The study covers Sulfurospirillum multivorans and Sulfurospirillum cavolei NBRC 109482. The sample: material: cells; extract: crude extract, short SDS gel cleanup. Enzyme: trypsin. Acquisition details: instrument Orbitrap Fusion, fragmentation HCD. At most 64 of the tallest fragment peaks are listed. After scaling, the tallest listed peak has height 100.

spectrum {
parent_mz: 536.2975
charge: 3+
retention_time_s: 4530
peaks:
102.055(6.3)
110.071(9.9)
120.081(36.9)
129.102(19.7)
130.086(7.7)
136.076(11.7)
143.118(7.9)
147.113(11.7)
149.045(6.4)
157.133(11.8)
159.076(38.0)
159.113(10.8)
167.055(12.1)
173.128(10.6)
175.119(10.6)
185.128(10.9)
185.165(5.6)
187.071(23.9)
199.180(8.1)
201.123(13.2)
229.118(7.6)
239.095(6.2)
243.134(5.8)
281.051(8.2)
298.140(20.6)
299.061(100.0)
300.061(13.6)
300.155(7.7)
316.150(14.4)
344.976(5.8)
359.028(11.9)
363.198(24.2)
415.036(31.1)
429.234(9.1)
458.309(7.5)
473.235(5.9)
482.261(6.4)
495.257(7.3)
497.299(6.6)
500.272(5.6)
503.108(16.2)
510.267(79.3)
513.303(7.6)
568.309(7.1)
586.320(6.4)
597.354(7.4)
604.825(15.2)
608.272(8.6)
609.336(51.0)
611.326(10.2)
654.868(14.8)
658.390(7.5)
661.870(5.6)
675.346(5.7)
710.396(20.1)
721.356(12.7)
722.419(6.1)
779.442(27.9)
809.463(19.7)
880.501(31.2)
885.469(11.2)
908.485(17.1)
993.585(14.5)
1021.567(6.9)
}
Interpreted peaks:
  510.267 y4
  609.336 y5
  120.081 immonium F
  779.442 y7
  363.198 y3
  908.485 y8
  157.133 a2
  885.469 b9
  185.128 b2
  175.119 y1
  300.155 int. LEG
  568.309 b6-H2O
  1021.567 y9
  586.320 b6
  102.055 immonium E
  722.419 y6
  473.235 b5
Ranked matches:
1. LASNSLLEGLVFSTR	99%
Theoretical neutral mass: 1605.8726 Da; Observed mass: 1605.871 Da